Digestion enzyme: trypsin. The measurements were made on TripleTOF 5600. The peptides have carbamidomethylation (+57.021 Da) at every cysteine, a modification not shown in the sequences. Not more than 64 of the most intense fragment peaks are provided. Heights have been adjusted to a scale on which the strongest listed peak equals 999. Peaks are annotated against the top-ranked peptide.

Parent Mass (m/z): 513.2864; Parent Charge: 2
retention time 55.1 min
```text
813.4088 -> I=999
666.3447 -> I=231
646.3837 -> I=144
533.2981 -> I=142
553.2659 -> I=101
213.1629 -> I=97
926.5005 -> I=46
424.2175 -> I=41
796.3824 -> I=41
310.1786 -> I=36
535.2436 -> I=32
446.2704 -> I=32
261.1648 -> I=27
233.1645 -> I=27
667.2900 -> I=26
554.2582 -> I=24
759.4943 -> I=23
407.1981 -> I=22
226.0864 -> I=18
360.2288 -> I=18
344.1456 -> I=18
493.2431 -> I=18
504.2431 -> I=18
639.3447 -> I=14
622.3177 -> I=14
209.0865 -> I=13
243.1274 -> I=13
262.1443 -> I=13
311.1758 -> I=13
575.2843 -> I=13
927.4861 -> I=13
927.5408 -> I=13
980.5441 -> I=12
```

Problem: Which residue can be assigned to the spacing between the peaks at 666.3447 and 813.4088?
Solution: Gap 147.0641: phenylalanine (F), residue mass 147.0684.

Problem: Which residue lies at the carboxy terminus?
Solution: Lysine, i.e. K.

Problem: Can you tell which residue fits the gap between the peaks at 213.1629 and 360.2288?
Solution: The separation is 147.0659, consistent with phenylalanine (F) at residue mass 147.0684.

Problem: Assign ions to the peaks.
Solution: 310.1786 y2, 424.2175 y3, 553.2659 y4, 666.3447 y5, 813.4088 y6, 926.5005 y7, 213.1629 b2, 360.2288 b3, 407.1981 y3-NH3, 535.2436 y4-H2O, 796.3824 y6-NH3, 504.2431 internal FLEN

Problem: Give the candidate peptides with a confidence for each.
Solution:
- VIFLENYK, probability 99%

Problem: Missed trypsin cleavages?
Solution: The peptide contains none.

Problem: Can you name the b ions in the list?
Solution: b2 and b3.